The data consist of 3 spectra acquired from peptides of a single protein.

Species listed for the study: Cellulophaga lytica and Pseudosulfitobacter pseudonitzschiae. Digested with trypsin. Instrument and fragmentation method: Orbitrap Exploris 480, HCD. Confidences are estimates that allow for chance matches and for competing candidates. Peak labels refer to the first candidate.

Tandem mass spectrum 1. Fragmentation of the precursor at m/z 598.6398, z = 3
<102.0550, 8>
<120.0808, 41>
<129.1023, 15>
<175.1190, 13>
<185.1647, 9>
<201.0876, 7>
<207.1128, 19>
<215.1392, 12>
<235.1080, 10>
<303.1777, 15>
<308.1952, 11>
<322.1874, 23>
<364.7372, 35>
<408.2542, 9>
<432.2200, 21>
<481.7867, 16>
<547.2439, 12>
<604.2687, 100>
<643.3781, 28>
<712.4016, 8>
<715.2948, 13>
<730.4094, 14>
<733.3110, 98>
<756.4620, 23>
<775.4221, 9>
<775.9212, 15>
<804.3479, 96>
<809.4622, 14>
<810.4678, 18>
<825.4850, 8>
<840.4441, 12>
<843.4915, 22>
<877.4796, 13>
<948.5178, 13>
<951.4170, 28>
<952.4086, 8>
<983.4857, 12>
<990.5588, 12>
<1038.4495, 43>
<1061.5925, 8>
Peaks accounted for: Imm-E = 102.0550, Imm-F = 120.0808, y1 = 175.1190, internal AE = 201.0876, internal SF-CO = 207.1128, internal SF = 235.1080, y2 = 303.1777, y3 = 432.2200, y4 = 547.2439, y5 = 604.2687, b6 = 643.3781, y6-H2O = 715.2948, y6 = 733.3110, b7 = 756.4620, y7 = 804.3479, b8-H2O = 825.4850, b8 = 843.4915, y8 = 951.4170, b9 = 990.5588, y9 = 1038.4495, b10 = 1061.5925
Candidate peptides:
  KGKESIISFAEGDEQR (confidence 99%)

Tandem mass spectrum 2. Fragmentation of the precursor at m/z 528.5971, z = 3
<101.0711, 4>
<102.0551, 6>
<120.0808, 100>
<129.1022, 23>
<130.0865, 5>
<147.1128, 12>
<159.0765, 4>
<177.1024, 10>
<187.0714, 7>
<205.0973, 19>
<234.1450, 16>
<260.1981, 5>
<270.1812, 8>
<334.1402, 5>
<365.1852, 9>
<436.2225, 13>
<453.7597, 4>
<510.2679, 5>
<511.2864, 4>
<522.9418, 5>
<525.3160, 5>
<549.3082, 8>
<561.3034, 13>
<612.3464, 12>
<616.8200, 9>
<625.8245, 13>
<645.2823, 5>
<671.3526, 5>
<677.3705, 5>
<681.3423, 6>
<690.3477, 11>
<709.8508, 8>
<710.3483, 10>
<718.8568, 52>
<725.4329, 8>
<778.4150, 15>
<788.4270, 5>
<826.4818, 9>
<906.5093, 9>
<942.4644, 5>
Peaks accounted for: Imm-Q = 101.0711, Imm-E = 102.0551, Imm-F = 120.0808, y1-H2O = 129.1022, y1-NH3 = 130.0865, y1 = 147.1128, internal GE-CO = 159.0765, a2 = 177.1024, internal GE = 187.0714, b2 = 205.0973, y2 = 234.1450, b3 = 334.1402, y3 = 365.1852, y4 = 436.2225, y8²⁺ = 453.7597, y5 = 549.3082, y10²⁺ = 561.3034, y11-H2O²⁺ = 616.8200, y11²⁺ = 625.8245, y6 = 677.3705, y12-H2O²⁺ = 681.3423, y12²⁺ = 690.3477, y13-H2O²⁺ = 709.8508, y13-NH3²⁺ = 710.3483, y13²⁺ = 718.8568, y7 = 778.4150, y8 = 906.5093
Candidate peptides:
  FGEESQKTQIAMSK (confidence 99%)
Likely also present: NKDEGTLTLSHQIK/3 at m/z 528.62, with y2 = 260.1981, y4 = 525.3160, y5 = 612.3464, b6 = 645.2823, y6 = 725.4329, y7 = 826.4818

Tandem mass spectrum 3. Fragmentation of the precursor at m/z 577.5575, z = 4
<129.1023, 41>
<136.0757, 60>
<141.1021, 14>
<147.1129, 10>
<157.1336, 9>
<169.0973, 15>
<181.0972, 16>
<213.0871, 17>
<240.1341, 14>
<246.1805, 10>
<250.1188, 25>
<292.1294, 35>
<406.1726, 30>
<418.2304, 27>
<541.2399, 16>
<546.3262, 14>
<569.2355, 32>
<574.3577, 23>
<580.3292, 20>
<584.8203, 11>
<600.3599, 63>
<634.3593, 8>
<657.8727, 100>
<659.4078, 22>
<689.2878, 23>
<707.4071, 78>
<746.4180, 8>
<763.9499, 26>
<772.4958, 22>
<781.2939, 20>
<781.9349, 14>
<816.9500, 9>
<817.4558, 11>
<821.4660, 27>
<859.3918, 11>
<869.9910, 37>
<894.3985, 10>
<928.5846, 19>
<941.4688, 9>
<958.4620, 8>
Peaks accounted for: y1-H2O = 129.1023, Imm-Y = 136.0757, y1 = 147.1129, internal PD = 213.0871, y2 = 246.1805, b2 = 292.1294, b3 = 406.1726, a4 = 541.2399, b4 = 569.2355, y5 = 574.3577, y15³⁺ = 580.3292, y10²⁺ = 600.3599, y11²⁺ = 657.8727, y12²⁺ = 707.4071, y13²⁺ = 763.9499, y14²⁺ = 821.4660, y15²⁺ = 869.9910, b7 = 894.3985, b16-H2O²⁺ = 958.4620
Candidate peptides:
  YQNYPDIVDLRNEIAEKVK (confidence 99%)

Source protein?
Butyryl-CoA dehydrogenase (Celly_2543, F0RIL6, Cellulophaga lytica).

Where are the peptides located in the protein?
FGEESQKTQIAMSK (524-537), KGKESIISFAEGDEQR (550-565), YQNYPDIVDLRNEIAEKVK (577-595).

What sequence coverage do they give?
49 of 602 amino acid residues (8%).